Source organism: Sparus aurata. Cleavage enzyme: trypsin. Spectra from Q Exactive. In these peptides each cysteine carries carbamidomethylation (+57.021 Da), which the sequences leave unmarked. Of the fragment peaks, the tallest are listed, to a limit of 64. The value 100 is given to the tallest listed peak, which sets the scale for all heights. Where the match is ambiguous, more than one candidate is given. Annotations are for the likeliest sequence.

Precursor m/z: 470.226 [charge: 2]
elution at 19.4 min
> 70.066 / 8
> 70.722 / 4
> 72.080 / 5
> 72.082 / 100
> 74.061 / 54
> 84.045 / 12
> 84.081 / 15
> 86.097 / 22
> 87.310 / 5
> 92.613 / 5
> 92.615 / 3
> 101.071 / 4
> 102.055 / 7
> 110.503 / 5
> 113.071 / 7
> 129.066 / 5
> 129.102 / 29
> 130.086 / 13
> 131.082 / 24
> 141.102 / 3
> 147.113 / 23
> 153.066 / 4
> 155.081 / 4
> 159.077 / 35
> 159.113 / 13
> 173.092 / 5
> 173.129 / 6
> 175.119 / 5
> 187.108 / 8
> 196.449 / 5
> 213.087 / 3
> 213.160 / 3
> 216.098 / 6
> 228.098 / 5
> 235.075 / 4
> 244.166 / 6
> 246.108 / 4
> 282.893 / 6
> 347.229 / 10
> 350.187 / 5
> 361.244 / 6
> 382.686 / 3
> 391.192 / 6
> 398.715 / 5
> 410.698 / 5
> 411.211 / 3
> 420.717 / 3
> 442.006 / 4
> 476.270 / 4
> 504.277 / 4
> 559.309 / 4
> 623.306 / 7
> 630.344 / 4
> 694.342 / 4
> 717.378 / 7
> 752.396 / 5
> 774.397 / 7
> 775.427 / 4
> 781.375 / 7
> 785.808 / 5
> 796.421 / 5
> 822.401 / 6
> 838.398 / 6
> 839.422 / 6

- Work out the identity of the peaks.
  147.113 (y1 +K); 361.244 (y3 +TL); 476.270 (y4 +D); 623.306 (y5 +M[+15.9949]); 694.342 (y6 +A); 781.375 (y7 +S); 391.192 (y7++); 838.398 (y8 +G); 159.077 (b2 +TG); 246.108 (b3 +S); 129.102 (y1-H2O); 130.086 (y1-NH3); 559.309 (y5-CH4SO); 630.344 (y6-CH4SO); 717.378 (y7-CH4SO); 774.397 (y8-CH4SO); 410.698 (y8-H2O++); 228.098 (b3-H2O); 74.061 (a1); 131.082 (a2); 216.098 (int(GSA)); 84.081 (imm. K-NH3); 86.097 (imm. L/I)

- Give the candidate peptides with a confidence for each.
  * TGSAM[+15.9949]DTLK (very high)